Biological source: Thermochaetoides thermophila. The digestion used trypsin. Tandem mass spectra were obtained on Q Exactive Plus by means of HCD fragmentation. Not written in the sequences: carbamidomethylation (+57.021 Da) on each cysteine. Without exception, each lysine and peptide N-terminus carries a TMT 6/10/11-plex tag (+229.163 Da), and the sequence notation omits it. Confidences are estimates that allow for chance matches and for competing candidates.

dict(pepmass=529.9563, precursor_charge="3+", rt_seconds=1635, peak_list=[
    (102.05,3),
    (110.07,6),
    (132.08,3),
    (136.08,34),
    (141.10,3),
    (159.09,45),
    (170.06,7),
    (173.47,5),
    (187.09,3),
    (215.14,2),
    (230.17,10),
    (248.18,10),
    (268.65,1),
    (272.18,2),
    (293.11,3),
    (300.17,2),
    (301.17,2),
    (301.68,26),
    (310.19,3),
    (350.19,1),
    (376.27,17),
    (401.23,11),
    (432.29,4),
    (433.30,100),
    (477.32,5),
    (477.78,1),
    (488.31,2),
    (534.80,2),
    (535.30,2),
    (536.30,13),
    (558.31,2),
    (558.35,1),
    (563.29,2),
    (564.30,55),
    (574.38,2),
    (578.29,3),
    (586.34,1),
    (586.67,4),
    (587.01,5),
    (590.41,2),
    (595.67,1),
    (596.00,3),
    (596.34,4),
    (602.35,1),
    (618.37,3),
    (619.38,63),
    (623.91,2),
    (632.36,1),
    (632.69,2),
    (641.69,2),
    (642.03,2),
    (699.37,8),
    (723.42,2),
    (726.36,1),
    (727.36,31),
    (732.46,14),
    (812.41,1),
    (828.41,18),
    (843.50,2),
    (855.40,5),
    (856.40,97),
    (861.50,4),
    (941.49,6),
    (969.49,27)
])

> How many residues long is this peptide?
9 residues.

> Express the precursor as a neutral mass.
A neutral mass of 1586.847 Da follows from (m/z − 1.00728) × 3.

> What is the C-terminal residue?
That is lysine (K).

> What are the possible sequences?
GNYYELWGK, confident, 99%

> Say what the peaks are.
433.30 is y2, 856.40 is b5, 619.38 is y3, 564.30 is b3, 159.09 is imm. W, 136.08 is imm. Y, 727.36 is b4, 969.49 is b6, 301.68 is y3-NH3^2, 828.41 is a5, 376.27 is y1, 732.46 is y4, 536.30 is a3, 401.23 is b2, 230.17 is intact tag, 699.37 is a4, 941.49 is a6, 861.50 is y5, 102.05 is imm. E, 293.11 is internal-YE, 310.19 is y3^2, 272.18 is internal-LW-CO, 300.17 is internal-LW, 843.50 is y5-H2O, 602.35 is y3-NH3

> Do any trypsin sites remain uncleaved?
No, none.

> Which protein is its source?
Putative ribosome associated protein (CTHT_0006310, G0RYD6, Chaetomium thermophilum), residues 188 to 196.

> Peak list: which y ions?
y1, y2, y3, y4 and y5.

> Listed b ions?
b2, b3, b4, b5 and b6.